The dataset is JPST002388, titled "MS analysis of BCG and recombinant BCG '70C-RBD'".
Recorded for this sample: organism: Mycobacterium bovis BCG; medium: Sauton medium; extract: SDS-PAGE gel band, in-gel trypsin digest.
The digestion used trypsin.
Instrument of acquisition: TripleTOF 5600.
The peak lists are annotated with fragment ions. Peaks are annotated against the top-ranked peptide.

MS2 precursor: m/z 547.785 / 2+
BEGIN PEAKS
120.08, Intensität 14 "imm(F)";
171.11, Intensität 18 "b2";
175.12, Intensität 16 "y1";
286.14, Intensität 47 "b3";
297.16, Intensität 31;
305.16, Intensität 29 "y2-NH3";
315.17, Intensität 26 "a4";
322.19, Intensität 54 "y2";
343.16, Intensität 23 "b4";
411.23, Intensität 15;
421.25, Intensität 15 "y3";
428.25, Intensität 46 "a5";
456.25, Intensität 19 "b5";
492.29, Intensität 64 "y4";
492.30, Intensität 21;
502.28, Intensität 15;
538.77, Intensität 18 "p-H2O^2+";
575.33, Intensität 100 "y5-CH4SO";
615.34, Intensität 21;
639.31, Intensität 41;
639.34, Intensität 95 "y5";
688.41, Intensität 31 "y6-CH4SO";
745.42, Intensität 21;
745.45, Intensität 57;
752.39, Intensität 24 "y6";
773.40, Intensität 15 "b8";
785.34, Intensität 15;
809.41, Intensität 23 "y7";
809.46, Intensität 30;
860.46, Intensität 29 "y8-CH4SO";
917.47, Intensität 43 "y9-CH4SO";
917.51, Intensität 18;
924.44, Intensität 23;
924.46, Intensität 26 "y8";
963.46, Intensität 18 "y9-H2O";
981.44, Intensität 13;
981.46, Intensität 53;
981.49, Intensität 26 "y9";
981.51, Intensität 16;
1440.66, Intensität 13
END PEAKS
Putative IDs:
1. LGDGIM(+15.99)AVFR (very high)
PTMs: oxidation on M6
Intensity explained: 67%
Residues the ladder does not order: none